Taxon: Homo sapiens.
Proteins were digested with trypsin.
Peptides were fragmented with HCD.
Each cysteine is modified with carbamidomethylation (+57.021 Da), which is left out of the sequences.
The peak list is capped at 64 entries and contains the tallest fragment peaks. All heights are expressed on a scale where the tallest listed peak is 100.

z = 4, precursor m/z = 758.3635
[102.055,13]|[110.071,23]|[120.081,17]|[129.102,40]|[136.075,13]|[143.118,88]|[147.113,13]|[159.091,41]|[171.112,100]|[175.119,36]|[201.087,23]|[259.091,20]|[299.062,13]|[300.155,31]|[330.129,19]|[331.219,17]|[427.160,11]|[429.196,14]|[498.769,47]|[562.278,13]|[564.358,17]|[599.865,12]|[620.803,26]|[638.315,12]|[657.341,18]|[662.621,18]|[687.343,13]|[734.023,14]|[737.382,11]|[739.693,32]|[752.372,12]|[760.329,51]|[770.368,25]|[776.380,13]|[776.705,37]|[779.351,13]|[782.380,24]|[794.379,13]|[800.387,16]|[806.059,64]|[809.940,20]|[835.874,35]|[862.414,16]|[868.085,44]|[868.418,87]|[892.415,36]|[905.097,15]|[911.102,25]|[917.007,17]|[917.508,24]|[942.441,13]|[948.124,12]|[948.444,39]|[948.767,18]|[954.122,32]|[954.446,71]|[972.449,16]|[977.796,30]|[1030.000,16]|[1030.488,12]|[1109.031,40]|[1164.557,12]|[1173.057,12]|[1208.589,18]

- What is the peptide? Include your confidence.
  VAEEWAQGTFKLNSNDEDIHTANERR
Match probability: 99%

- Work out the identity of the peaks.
  175.119 = y1 | 331.219 = y2 | 498.769 = y8^2+ | 620.803 = y10^2+ | 835.874 = y14^2+ | 892.415 = y15^2+ | 1030.000 = y17^2+ | 1109.031 = y19^2+ | 739.693 = y19^3+ | 1173.057 = y20^2+ | 782.380 = y20^3+ | 1208.589 = y21^2+ | 806.059 = y21^3+ | 868.085 = y22^3+ | 911.102 = y23^3+ | 954.122 = y24^3+ | 977.796 = y25^3+ | 171.112 = b2 | 300.155 = b3 | 429.196 = b4 | 972.449 = b9 | 1164.557 = y20-17^2+ | 954.446 = b9-18 | 143.118 = a2 | 201.087 = AE internal | 259.091 = EE internal | 330.129 = AEE internal | 102.055 = immonium E | 110.071 = immonium H | 120.081 = immonium F | 159.091 = immonium W | 868.418 = y22^3+ 13C